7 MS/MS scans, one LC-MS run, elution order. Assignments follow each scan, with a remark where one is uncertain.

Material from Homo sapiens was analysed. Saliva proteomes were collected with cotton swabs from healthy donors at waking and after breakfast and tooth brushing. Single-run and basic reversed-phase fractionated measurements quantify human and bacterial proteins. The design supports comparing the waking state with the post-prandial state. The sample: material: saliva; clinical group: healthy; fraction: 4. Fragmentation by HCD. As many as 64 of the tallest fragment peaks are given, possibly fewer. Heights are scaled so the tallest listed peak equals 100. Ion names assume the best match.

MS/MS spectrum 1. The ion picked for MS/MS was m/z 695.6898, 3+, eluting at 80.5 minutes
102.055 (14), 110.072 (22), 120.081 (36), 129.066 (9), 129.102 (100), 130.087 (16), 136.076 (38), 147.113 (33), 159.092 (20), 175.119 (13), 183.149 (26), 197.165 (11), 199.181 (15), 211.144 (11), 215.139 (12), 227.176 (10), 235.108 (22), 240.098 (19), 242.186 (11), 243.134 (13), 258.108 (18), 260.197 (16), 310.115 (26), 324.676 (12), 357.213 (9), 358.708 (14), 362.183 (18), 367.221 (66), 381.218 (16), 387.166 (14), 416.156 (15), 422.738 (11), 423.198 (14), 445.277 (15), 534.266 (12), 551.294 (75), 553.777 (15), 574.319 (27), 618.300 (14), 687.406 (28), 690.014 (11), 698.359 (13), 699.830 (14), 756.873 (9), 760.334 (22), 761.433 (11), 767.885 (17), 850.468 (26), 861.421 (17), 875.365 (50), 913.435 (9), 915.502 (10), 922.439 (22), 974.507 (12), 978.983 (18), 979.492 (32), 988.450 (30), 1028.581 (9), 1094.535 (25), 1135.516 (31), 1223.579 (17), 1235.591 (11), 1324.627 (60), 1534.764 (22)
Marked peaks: 147.113 -> y1 | 260.197 -> y2 | 445.277 -> y4 | 574.319 -> y5 | 687.406 -> y6 | 850.468 -> y7 | 1094.535 -> y9 | 1223.579 -> y10 | 1324.627 -> y11 | 1534.764 -> y13 | 767.885 -> y13^2+ | 922.439 -> y16^2+ | 978.983 -> y17^2+ | 242.186 -> b2 | 357.213 -> b3 | 551.294 -> b5 | 324.676 -> b6^2+ | 761.433 -> b7 | 381.218 -> b7^2+ | 553.777 -> b10^2+ | 1235.591 -> b11 | 618.300 -> b11^2+ | 699.830 -> b12^2+ | 913.435 -> b16^2+ | 129.102 -> y1-H2O | 130.087 -> y1-NH3 | 534.266 -> b5-NH3 | 422.738 -> b8-H2O^2+ | 690.014 -> parent-NH3^3+ | 183.149 -> internal-PI-CO | 211.144 -> internal-PI | 215.139 -> internal-IT | 243.134 -> internal-LE | 310.115 -> internal-DGH | 423.198 -> internal-LDGH | 102.055 -> imm E | 110.072 -> imm H | 136.076 -> imm Y | 979.492 -> y17^2+ iso1
Leading candidate: KLDGHPITEDEYLENALK - 0.99

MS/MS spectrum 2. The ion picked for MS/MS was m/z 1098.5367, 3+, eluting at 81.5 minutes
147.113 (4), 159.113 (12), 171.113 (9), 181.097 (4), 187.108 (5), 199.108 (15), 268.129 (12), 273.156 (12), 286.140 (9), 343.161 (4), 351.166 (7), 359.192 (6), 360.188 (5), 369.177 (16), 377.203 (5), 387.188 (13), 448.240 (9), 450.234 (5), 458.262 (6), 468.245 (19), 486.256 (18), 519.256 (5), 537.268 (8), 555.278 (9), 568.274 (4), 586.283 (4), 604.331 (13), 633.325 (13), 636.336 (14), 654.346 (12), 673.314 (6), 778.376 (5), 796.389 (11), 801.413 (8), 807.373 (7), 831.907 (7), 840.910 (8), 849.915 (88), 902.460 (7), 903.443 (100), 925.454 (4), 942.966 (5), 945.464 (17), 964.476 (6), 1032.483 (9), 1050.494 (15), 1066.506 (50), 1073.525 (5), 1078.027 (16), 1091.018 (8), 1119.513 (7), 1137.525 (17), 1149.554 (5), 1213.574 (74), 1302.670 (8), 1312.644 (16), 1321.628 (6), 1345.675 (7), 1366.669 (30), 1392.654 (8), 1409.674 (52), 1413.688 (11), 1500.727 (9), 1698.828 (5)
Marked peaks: 147.113 -> y1 | 377.203 -> y3 | 448.240 -> y4 | 604.331 -> y6 | 903.443 -> y9 | 1066.506 -> y10 | 1213.574 -> y11 | 1312.644 -> y12 | 1413.688 -> y13 | 1500.727 -> y14 | 1698.828 -> y16 | 849.915 -> y16^2+ | 942.966 -> y18^2+ | 359.192 -> y3-H2O | 840.910 -> y16-H2O^2+ | 159.113 -> internal-SV-CO | 171.113 -> internal-VA | 181.097 -> internal-PT-H2O | 187.108 -> internal-SV | 199.108 -> internal-PT | 268.129 -> internal-PTS-H2O | 286.140 -> internal-PTS | 343.161 -> internal-DGVA | 387.188 -> internal-PTST | 486.256 -> internal-PTSTV | 633.325 -> internal-PTSTVF
Leading candidate: SQM(ox)ALEDLAMFRSVPTSTVFYPSDGVATEK - 0.55; or SQMALEDLAM(ox)FRSVPTSTVFYPSDGVATEK - 0.35

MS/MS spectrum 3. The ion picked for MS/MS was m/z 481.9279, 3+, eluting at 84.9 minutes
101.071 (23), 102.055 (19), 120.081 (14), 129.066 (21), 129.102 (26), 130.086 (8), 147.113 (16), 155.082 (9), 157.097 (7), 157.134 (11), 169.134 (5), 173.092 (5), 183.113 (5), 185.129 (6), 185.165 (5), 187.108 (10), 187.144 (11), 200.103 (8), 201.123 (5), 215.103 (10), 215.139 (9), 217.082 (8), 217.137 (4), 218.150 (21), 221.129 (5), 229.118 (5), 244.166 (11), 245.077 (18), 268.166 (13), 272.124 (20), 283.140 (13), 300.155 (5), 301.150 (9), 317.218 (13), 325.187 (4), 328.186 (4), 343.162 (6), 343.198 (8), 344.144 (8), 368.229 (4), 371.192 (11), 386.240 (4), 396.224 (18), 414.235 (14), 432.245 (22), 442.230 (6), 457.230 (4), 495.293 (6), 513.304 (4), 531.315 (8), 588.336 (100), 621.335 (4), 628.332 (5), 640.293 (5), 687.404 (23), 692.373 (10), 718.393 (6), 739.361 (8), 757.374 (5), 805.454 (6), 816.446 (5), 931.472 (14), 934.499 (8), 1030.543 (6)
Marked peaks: 147.113 -> y1 | 218.150 -> y2 | 317.218 -> y3 | 432.245 -> y4 | 531.315 -> y5 | 588.336 -> y6 | 687.404 -> y7 | 816.446 -> y8 | 931.472 -> y9 | 1030.543 -> y10 | 129.066 -> b2 | 200.103 -> b3 | 301.150 -> b4 | 414.235 -> b5 | 513.304 -> b6 | 628.332 -> b7 | 757.374 -> b8 | 129.102 -> y1-H2O | 130.086 -> y1-NH3 | 201.123 -> y2-NH3 | 283.140 -> b4-H2O | 396.224 -> b5-H2O | 495.293 -> b6-H2O | 739.361 -> b8-H2O | 101.071 -> a2 | 386.240 -> a5 | 155.082 -> internal-AT-H2O | 157.097 -> internal-VG | 173.092 -> internal-AT | 187.108 -> internal-VD-CO | 187.144 -> internal-TL-CO | 215.103 -> internal-VD | 215.139 -> internal-TL | 217.082 -> internal-DE-CO | 229.118 -> internal-EV | 245.077 -> internal-DE | 272.124 -> internal-GVD | 328.186 -> internal-LVD | 344.144 -> internal-VDE | 371.192 -> internal-VGVD | 457.230 -> internal-LVDE | 102.055 -> imm E
Leading candidate: GAATLVDEVGVDVAK - 0.99

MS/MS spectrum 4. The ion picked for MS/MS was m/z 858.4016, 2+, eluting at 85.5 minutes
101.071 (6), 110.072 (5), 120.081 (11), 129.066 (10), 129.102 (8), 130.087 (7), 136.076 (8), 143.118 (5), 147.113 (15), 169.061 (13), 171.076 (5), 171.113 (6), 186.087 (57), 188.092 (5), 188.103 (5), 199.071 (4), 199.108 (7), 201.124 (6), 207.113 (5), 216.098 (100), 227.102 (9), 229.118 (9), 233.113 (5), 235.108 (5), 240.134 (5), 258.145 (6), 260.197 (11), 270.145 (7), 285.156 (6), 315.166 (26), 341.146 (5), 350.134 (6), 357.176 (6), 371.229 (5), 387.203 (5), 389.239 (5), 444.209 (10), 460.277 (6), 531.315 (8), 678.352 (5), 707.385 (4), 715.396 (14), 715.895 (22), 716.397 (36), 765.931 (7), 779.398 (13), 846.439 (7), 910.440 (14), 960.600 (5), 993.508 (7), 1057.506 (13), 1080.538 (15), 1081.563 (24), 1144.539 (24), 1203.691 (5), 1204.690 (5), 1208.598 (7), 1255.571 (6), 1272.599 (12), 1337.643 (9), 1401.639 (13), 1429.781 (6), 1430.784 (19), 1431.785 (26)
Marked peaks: 147.113 -> y1 | 260.197 -> y2 | 389.239 -> y3 | 460.277 -> y4 | 531.315 -> y5 | 678.352 -> y6 | 779.398 -> y7 | 910.440 -> y8 | 1057.506 -> y9 | 1144.539 -> y10 | 1272.599 -> y11 | 1401.639 -> y12 | 216.098 -> b2 | 315.166 -> b3 | 444.209 -> b4 | 129.102 -> y1-H2O | 130.087 -> y1-NH3 | 371.229 -> y3-H2O | 715.396 -> y7-CH4SO | 846.439 -> y8-CH4SO | 993.508 -> y9-CH4SO | 1080.538 -> y10-CH4SO | 1208.598 -> y11-CH4SO | 1255.571 -> y11-NH3 | 1337.643 -> y12-CH4SO | 199.071 -> b2-NH3 | 188.103 -> a2 | 201.124 -> internal-VE-CO | 207.113 -> internal-SF-CO | 229.118 -> internal-VE | 235.108 -> internal-SF | 357.176 -> internal-VEQ | 101.071 -> imm Q | 120.081 -> imm F
Leading candidate: TNVEQSFMTM(ox)AAEIK - 0.99

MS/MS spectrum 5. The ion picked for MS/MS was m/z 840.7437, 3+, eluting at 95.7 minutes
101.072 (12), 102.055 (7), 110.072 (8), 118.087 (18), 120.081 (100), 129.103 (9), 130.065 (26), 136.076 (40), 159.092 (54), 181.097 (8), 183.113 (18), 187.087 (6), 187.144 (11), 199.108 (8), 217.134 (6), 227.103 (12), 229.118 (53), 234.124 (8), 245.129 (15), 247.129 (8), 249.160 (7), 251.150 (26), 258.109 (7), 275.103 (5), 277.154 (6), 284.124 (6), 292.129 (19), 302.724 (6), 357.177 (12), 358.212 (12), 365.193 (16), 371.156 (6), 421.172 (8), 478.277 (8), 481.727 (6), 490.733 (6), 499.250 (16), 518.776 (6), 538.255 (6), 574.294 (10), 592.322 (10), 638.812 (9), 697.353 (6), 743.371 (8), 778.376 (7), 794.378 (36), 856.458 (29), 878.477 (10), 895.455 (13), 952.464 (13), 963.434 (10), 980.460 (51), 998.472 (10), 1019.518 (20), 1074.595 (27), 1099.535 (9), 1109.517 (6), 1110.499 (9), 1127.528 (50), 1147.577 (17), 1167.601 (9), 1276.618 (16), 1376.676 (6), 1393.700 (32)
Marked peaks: 118.087 -> y1 | 247.129 -> y2 | 538.255 -> y4 | 895.455 -> y7 | 1167.601 -> y10 | 1393.700 -> y12 | 697.353 -> y12^2+ | 251.150 -> b2 | 365.193 -> b3 | 478.277 -> b4 | 592.322 -> b5 | 794.378 -> b7 | 980.460 -> b8 | 490.733 -> b8^2+ | 1127.528 -> b9 | 229.118 -> y2-H2O | 357.177 -> y3-H2O | 1376.676 -> y12-NH3 | 963.434 -> b8-NH3 | 481.727 -> b8-H2O^2+ | 1109.517 -> b9-H2O | 1110.499 -> b9-NH3 | 952.464 -> a8 | 1099.535 -> a9 | 199.108 -> internal-PE-CO | 217.134 -> internal-FP-CO | 227.103 -> internal-PE | 245.129 -> internal-FP | 249.160 -> internal-IY-CO | 258.109 -> internal-QE | 277.154 -> internal-IY | 284.124 -> internal-PEG | 292.129 -> internal-YQ | 358.212 -> internal-PFI | 371.156 -> internal-PEGS | 421.172 -> internal-YQE | 499.250 -> internal-PEGSK | 778.376 -> internal-PFIYQE | 101.072 -> imm Q | 102.055 -> imm E | 110.072 -> imm H | 120.081 -> imm F | 136.076 -> imm Y | 159.092 -> imm W
Leading candidate: LHNLNSN(deam)WFPEGSKPFIYQEV - 0.90; or LHNLN(deam)SNWFPEGSKPFIYQEV - 0.10

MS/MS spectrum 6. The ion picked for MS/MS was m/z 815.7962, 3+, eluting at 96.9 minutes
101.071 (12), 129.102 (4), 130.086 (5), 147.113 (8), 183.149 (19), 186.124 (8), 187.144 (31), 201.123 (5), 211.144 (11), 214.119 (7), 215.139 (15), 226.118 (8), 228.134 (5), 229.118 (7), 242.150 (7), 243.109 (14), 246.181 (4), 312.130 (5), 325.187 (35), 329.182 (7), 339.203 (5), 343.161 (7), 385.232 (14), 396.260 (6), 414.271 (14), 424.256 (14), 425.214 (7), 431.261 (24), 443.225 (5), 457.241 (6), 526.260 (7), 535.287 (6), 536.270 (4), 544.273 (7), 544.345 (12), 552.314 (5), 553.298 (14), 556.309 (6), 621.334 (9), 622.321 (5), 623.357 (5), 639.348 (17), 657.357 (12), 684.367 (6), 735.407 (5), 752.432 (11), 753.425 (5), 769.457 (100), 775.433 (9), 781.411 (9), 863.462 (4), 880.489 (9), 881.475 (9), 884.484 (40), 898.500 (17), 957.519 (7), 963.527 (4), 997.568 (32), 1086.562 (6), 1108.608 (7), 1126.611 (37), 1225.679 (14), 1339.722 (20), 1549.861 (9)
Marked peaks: 147.113 -> y1 | 246.181 -> y2 | 431.261 -> y4 | 544.345 -> y5 | 769.457 -> y7 | 385.232 -> y7^2+ | 884.484 -> y8 | 997.568 -> y9 | 1126.611 -> y10 | 1225.679 -> y11 | 1339.722 -> y12 | 1549.861 -> y14 | 775.433 -> y14^2+ | 129.102 -> y1-H2O | 130.086 -> y1-NH3 | 752.432 -> y7-NH3 | 1108.608 -> y10-H2O | 183.149 -> internal-PL-CO | 186.124 -> internal-VN-CO | 201.123 -> internal-SL | 211.144 -> internal-PL | 214.119 -> internal-VN | 226.118 -> internal-QP | 228.134 -> internal-LN | 229.118 -> internal-VE | 242.150 -> internal-LQ | 243.109 -> internal-NQ | 325.187 -> internal-PLN | 329.182 -> internal-QSL | 339.203 -> internal-LQP | 343.161 -> internal-NVE | 424.256 -> internal-PLNV | 443.225 -> internal-NQSL | 553.298 -> internal-PLNVE | 101.071 -> imm Q
Leading candidate: IVNQSLLQPLNVEIDPQIGQVK - 0.99

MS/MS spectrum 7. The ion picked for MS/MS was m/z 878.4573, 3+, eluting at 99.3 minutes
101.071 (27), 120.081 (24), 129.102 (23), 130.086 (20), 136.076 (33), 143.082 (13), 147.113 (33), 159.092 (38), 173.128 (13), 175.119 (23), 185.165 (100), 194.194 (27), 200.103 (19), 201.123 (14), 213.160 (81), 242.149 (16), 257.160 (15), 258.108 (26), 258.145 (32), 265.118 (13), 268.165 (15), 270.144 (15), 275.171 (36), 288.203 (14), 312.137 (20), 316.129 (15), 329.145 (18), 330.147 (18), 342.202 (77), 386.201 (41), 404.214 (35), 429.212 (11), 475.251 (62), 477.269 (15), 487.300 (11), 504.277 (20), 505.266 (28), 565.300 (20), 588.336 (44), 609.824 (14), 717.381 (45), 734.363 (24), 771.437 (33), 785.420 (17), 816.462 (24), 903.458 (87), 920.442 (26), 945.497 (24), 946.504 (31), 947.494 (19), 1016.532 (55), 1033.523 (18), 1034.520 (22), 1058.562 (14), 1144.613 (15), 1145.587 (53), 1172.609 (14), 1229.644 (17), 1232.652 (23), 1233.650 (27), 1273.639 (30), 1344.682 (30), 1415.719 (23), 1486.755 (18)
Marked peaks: 147.113 -> y1 | 275.171 -> y2 | 404.214 -> y3 | 475.251 -> y4 | 588.336 -> y5 | 717.381 -> y6 | 903.458 -> y7 | 1016.532 -> y8 | 1145.587 -> y9 | 1273.639 -> y10 | 1344.682 -> y11 | 1415.719 -> y12 | 1486.755 -> y13 | 213.160 -> b2 | 342.202 -> b3 | 505.266 -> b4 | 947.494 -> b8 | 1034.520 -> b9 | 129.102 -> y1-H2O | 130.086 -> y1-NH3 | 257.160 -> y2-H2O | 258.145 -> y2-NH3 | 386.201 -> y3-H2O | 185.165 -> a2 | 477.269 -> a4 | 143.082 -> internal-AA | 173.128 -> internal-LS-CO | 200.103 -> internal-AQ | 201.123 -> internal-LS | 258.108 -> internal-QE | 312.137 -> internal-PMT-H2O | 316.129 -> internal-WE | 329.145 -> internal-AQE | 330.147 -> internal-PMT | 429.212 -> internal-ELW | 101.071 -> imm Q | 136.076 -> imm Y | 159.092 -> imm W
Leading candidate: LVEYPMTLSLAAAQELWELAEQK - 0.99